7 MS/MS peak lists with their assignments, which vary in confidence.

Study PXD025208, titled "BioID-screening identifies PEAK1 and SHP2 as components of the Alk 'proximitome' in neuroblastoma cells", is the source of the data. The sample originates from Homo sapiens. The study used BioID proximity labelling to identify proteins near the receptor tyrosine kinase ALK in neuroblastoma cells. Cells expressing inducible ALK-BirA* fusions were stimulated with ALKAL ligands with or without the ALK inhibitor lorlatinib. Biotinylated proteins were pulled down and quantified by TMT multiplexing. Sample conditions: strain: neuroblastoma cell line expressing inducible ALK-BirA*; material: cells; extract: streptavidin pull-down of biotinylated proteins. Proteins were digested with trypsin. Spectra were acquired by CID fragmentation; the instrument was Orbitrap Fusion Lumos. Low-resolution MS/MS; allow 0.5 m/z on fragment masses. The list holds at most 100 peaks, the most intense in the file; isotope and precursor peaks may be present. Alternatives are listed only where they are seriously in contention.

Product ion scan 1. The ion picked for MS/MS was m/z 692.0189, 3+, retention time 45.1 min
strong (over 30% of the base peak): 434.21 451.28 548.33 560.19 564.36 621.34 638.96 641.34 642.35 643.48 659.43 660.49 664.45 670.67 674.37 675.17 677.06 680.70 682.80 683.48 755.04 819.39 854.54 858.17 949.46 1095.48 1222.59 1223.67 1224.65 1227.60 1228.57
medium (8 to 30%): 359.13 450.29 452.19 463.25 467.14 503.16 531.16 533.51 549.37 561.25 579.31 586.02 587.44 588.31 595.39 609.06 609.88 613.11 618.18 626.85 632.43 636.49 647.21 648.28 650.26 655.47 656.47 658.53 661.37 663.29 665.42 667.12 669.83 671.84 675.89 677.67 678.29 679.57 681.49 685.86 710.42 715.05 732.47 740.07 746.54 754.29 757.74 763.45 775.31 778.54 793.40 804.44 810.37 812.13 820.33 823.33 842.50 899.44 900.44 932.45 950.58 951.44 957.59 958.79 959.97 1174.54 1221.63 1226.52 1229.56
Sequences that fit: no peptide assigned

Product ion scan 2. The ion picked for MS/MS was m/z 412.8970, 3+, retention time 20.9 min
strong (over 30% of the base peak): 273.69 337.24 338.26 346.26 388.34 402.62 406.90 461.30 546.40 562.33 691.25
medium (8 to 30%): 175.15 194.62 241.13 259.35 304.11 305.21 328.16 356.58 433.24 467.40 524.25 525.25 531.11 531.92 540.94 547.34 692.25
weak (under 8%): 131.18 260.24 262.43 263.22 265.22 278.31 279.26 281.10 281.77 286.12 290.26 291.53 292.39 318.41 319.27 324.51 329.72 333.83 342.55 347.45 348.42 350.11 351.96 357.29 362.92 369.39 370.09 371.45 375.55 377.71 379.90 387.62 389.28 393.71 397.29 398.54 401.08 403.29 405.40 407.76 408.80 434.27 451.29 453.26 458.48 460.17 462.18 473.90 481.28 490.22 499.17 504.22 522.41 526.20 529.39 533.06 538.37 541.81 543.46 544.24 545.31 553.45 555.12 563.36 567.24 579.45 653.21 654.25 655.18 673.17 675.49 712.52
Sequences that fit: unidentified

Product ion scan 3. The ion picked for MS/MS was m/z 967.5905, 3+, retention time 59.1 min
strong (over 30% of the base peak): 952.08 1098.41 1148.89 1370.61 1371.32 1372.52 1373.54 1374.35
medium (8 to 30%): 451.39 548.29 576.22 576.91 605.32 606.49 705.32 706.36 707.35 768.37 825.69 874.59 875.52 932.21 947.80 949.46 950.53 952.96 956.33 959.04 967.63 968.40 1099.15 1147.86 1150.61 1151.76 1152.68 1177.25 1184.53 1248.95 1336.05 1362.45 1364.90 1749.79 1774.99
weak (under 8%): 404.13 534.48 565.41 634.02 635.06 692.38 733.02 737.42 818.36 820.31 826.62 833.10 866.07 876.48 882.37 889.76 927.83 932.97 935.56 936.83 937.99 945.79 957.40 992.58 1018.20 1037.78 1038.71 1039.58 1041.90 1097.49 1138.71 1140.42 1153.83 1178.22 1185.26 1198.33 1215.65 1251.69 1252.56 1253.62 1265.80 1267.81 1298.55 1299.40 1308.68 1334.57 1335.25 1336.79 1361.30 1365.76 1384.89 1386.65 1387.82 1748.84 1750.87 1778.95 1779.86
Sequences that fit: no confident match

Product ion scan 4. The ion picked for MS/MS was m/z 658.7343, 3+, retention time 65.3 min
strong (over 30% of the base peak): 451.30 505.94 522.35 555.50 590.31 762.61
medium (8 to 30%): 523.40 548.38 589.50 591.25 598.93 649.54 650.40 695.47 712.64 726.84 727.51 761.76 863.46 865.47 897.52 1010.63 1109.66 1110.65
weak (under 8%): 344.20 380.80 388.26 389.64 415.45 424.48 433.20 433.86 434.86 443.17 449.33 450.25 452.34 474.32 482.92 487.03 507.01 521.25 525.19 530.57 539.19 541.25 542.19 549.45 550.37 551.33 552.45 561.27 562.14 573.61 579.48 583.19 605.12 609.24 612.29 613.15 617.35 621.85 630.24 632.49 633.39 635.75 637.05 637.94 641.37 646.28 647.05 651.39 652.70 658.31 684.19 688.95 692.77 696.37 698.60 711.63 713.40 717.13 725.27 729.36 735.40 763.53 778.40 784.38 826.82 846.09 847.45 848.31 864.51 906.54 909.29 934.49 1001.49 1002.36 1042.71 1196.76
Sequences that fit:
- [TMTpro]-EGVPPLLVSQQAK[TMTpro]	0.99
Mods: a TMTpro tag on the N-terminus and a TMTpro tag on K13
Explained intensity: 56%
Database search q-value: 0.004
Interpreted peaks: y1 (451.30), y1+i (452.34), b7^2 (505.94), y2 (522.35), y2+i (523.40), b8^2 (555.50), b3 (590.31), b3+i (591.25), b9^2 (598.93), y3 (650.40), y3+i (651.39), b11^2 (726.84), b12^2 (762.61), y4 (778.40), b5 (784.38), y5-H2O (847.45), y5 (865.47), b6 (897.52), b7 (1010.63), b8 (1109.66), b8+i (1110.65), b9 (1196.76)

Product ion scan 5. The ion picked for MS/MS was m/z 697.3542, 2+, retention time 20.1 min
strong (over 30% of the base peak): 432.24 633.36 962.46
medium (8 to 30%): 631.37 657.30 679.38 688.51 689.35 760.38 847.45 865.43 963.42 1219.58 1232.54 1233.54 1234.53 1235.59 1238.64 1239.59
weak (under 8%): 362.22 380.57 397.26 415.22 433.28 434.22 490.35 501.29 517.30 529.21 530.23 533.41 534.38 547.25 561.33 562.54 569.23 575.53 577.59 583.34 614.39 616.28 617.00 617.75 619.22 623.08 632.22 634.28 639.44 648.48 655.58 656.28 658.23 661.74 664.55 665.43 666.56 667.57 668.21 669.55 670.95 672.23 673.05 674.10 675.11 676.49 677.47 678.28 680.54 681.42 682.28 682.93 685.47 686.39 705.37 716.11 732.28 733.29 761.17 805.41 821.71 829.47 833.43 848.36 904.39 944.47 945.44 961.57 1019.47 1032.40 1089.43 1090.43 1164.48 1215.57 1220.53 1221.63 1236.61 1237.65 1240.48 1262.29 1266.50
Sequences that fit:
- [TMTpro]-GQAQASN[Deamidated]GAER	0.99
Mods: a TMTpro tag on the N-terminus and deamidation on N7
Explained intensity: 50%
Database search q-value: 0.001
Interpreted peaks: b1 (362.22), y4-NH3 (415.22), y4 (432.24), y4+i (433.28), b2 (490.35), y5-H2O (529.21), y5 (547.25), b3 (561.33), precursor-H2O^2 (688.51), b4 (689.35), y7 (705.37), b5 (760.38), b6-H2O (829.47), b6 (847.45), b6+i (848.36), y9 (904.39), b7-NH3 (945.44), b7 (962.46), b7+i (963.42), b10 (1219.58), b10+i (1220.53)

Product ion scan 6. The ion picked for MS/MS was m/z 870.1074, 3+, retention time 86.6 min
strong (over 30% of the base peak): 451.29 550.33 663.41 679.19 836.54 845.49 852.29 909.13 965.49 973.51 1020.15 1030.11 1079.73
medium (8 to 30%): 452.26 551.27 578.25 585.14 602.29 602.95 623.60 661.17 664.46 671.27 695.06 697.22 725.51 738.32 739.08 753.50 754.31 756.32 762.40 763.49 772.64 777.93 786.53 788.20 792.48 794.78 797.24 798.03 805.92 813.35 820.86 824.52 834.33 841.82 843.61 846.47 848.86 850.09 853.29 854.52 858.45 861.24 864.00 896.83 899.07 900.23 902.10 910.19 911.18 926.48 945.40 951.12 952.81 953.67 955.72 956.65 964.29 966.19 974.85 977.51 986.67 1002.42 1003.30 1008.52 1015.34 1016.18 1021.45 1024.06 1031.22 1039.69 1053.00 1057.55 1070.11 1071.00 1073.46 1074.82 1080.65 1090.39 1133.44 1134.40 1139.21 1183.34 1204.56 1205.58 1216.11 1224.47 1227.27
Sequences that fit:
- NEC[Methylthio]GQTPLMIAAEQGNLEIVK[TMTpro]	0.99
Mods: methylthio (MMTS) blocking on C3 and a TMTpro tag on K21
Explained intensity: 40%
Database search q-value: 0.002
Interpreted peaks: y1 (451.29), y1+i (452.26), y2 (550.33), y2+i (551.27), b11^2 or y8^2 (602.95), b6-H2O (661.17), y3 (663.41), y3+i (664.46), b6 (679.19), y4 (792.48), b16^2 (852.29), b17^2 (909.13), y15^2 (965.49), b18^2 (973.51), y16^2 (1016.18), b19^2 (1030.11), b20^2 (1079.73), b10 (1133.44), b10+i (1134.40), y19^2 (1183.34), b11 or y8 (1204.56)

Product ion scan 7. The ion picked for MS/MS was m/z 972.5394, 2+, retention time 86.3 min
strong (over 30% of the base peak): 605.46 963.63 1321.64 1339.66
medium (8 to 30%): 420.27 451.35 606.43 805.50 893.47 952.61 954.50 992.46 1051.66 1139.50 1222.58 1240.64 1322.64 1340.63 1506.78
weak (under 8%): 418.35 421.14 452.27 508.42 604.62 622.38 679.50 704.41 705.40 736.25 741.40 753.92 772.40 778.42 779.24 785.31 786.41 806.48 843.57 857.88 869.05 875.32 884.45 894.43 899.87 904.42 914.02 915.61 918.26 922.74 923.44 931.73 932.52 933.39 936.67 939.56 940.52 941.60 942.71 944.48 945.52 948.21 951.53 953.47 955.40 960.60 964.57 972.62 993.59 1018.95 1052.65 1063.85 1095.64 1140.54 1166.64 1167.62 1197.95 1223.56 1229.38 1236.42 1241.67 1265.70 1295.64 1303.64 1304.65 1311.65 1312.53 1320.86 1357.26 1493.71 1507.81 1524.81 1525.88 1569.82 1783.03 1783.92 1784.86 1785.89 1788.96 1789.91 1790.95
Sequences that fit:
- [TMTpro]-DW[Oxidation]GVDVFTVPGK[TMTpro]	0.85
Mods: a TMTpro tag on the N-terminus, oxidation on W2 and a TMTpro tag on K12
Explained intensity: 74%
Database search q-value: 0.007
Interpreted peaks: b1 (420.27), b1+i (421.14), y1 (451.35), y1+i (452.27), y2 (508.42), y3 (605.46), y3+i (606.43), b2 (622.38), y4 (704.41), y4+i (705.40), b4 (778.42), b4+i (779.24), y5 (805.50), y5+i (806.48), b5 (893.47), b5+i (894.43), y6 (952.61), y6+i (953.47), precursor-H2O^2 (963.63), b6 (992.46), b6+i (993.59), y7 (1051.66), y7+i (1052.65), b7 (1139.50), b7+i (1140.54), y8 (1166.64), y8+i (1167.62), b8-H2O (1222.58), b8-H2O+i (1223.56), b8 (1240.64), b8+i (1241.67), y9 (1265.70), b9-H2O (1321.64), b9-H2O+i (1322.64), b9 (1339.66), b9+i (1340.63), b11 (1493.71), y11-H2O (1506.78), y11 (1524.81), y11+i (1525.88)